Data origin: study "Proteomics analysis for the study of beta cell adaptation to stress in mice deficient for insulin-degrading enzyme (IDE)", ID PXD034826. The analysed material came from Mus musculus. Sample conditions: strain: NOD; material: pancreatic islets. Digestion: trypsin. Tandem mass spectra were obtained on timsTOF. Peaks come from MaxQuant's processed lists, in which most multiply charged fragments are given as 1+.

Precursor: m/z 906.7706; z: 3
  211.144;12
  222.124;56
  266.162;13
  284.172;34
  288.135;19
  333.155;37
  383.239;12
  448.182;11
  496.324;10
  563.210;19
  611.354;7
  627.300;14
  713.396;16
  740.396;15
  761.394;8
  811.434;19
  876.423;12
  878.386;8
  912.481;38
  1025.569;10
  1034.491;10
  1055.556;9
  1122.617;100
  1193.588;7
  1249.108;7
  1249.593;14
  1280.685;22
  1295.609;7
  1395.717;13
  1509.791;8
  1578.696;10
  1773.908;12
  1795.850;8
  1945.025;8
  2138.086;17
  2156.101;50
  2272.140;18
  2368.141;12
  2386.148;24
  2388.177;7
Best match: [Carbamidomethyl]-FQDDPDGLHQLDGTPLTAEDIVHK [70%]
Neutral mass: 2717.290 Da
Peak labels: y10 1122.617 | y20 2156.101 | y8 912.481 | b2 333.155 | y2 284.172 | y22 2386.148 | y12 1280.685 | b4 563.210 | y7 811.434 | y20-18 2138.086 | y6 740.396 | internal-PLTAED 627.300 | y2-18 266.162 | y13 1395.717 | internal-PL 211.144 | y22-18 2368.141 | y3 383.239 | y16 1773.908 | b3 448.182 | y4 496.324 | y9 1025.569 | b14-18 1578.696 | y23-17^2 1249.108 | y22^2 1193.588 | y5 611.354